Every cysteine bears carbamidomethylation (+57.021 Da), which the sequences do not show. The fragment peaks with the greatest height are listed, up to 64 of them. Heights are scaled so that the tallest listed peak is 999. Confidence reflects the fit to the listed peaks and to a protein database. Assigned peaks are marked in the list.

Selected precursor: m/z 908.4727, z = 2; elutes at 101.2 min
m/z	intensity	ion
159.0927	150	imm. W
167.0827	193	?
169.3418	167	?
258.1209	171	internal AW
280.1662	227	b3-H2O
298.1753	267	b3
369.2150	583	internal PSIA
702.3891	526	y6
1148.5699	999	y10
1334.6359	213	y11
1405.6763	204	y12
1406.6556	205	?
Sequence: IPSIAWPSFDQTQLGR [strong]
Elemental formula: C83H126N22O24 | Calculated monoisotopic mass: 1814.9315 Da | Matched intensity: 86% | Backbone bonds with an ion: 5 of 15 | Order not fixed by the main ion series: I1-S3, P7-D10, Q11-R16

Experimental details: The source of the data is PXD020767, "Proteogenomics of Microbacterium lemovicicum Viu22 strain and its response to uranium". The material is from Microbacterium sp. LEw-1055. Experimental condition: strain: Viu22. Peptides were produced with trypsin as the protease. The measurements were made on Q Exactive HF.